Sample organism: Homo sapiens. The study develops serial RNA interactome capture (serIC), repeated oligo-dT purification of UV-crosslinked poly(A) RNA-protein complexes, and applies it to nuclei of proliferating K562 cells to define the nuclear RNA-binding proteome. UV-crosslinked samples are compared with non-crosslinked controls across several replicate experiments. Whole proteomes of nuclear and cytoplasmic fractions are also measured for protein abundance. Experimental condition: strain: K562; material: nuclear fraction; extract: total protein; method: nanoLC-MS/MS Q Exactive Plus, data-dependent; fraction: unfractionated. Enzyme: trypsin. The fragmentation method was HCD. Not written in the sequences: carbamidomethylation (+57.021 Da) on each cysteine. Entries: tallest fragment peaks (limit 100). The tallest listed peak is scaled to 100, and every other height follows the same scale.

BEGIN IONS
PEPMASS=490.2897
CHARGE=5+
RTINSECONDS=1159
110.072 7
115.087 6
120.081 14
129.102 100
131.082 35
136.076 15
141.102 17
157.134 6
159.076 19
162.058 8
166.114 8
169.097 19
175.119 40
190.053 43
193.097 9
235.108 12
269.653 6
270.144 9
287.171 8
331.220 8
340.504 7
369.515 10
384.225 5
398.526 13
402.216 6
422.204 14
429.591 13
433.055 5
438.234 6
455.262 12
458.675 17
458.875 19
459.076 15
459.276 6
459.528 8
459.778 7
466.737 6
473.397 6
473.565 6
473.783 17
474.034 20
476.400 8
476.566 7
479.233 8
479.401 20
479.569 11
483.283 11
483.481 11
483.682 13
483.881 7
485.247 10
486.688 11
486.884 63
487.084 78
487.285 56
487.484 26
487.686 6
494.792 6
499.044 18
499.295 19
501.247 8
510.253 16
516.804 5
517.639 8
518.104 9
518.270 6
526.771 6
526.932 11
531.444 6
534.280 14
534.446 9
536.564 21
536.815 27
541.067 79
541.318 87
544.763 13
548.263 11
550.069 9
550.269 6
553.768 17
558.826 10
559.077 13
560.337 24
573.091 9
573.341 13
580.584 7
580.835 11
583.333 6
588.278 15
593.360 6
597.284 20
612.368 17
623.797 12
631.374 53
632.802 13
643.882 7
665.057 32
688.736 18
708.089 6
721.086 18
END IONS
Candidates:
1. KSAPATGGVKKPHRYRPGTVALR 0.90
Modified residues: none
Formula: C108H183N37O28
Calculated mass: 2446.4033 Da
Mass error: +3.6 ppm
Matched intensity: 32%
Observed mass: 2446.412 Da
Assigned peaks:
175.119	y1
516.804	y9^2
517.639	y13^3
560.337	y14^3
593.360	y15^3
612.368	y16^3
631.374	y17^3
665.057	y18^3
688.736	y19^3
721.086	y20^3
433.055	y20^5
287.171	b3
384.225	b4
455.262	b5
270.144	b3-17
438.234	b5-17
269.653	b6-18^2
486.688	precursor-18^5
486.884	precursor-17^5
110.072	immonium H
136.076	immonium Y
487.084	precursor-17^5 13C
487.285	precursor-17^5 13C2
487.484	precursor-17^5 13C3